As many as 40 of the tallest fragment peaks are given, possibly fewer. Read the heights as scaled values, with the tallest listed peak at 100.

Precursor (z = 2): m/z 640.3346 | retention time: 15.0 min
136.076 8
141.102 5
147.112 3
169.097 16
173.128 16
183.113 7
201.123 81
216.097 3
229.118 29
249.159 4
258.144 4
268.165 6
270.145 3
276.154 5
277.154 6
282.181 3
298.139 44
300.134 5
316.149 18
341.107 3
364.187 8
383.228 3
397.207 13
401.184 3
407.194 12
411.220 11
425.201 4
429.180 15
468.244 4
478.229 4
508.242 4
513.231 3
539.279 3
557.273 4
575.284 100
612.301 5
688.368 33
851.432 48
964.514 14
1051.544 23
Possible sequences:
1. DLSLYLPAMEK: 0.99
PTMs: none
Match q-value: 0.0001
Stretches of unproven order: D1-L2
Ions assigned: 136.076: imm Y, 141.102: internal PA-CO, 147.112: y1, 169.097: internal PA, 201.123: a2, 229.118: b2, 249.159: internal LY-CO, 258.144: y2-H2O, 276.154: y2, 277.154: internal LY, 282.181: internal LPA, 298.139: b3-H2O, 300.134: internal PAM, 316.149: b3, 364.187: internal SLY, 407.194: y3, 411.220: b4-H2O, 429.180: internal PAME, 478.229: y4, 557.273: y5-H2O, 575.284: y5, 688.368: y6, 851.432: y7, 964.514: y8, 1051.544: y9

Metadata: Digestion: trypsin. MS/MS acquired on Orbitrap Fusion Lumos.